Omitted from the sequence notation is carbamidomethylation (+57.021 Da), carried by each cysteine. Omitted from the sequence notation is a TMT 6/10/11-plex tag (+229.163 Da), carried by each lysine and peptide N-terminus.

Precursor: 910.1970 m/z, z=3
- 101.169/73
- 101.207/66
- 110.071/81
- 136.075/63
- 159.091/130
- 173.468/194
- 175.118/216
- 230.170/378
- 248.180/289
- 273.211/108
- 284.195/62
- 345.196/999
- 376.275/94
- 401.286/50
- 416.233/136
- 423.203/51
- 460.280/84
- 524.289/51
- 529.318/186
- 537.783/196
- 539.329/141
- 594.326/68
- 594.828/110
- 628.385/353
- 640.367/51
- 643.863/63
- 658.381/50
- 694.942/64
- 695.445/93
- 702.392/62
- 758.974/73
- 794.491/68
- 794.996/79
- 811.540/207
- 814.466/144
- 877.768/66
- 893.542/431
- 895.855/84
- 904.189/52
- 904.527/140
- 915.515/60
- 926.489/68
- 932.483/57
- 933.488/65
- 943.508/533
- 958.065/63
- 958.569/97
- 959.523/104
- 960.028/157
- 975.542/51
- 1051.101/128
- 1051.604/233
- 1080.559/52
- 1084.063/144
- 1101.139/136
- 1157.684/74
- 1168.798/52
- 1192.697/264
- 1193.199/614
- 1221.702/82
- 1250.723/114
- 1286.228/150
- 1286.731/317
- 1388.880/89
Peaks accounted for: y1 +R at 175.118, y3 +LL at 401.286, y7 at 811.540, y8 +K at 1168.798, y10 +GY at 1388.880, y10^2+ at 694.942, y11^2+ +Q at 758.974, y12^2+ +A at 794.491, y14^2+ +PT at 893.542, y15^2+ +E at 958.065, y16^2+ +W at 1051.101, y19^2+ +ALV at 1192.697, b1 +N[+0.9840] at 345.196, b2 +A at 416.233, b3 +L at 529.318, b4 +V at 628.385, b5 +W at 814.466, b6 +E at 943.508, b13^2+ at 959.523, b6-NH3 at 926.489, a6 at 915.515, precursor-H2O^3+ at 904.189, precursor-NH3^3+ at 904.527, int ALV at 284.195, Imm-Y at 136.075, Imm-W at 159.091, whole tag at 230.170, y10^2+ isotope at 695.445, y12^2+ isotope at 794.996, y15^2+ isotope at 958.569, b13^2+ isotope at 960.028, y16^2+ isotope at 1051.604, y19^2+ isotope at 1193.199
Suggested sequence: N[+0.9840]ALVWEPTAQGYKPTLVLLR
Certainty: secure
Monoisotopic mass: 2727.5729 Da
Intensity explained: 66%
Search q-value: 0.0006
From protein: Actin-related protein 2/3 complex subunit (CTHT_0054040, G0SBL8)
Protein positions: 70-89
Species: Chaetomium thermophilum
Precursor neutral mass: 2727.569 Da

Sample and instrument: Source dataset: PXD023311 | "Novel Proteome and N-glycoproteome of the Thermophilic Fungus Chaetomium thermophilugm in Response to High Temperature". Sample origin: Thermochaetoides thermophila. Conditions of this sample: strain: CGMCC 3.17990; material: mycelium; medium: CCM medium; time: 3 days growth; temperature: 30, 50 and 55 °C mixed in one TMT set; fraction: 3. Cleavage enzyme: trypsin. Fragmentation was carried out by HCD, with Q Exactive Plus as the instrument.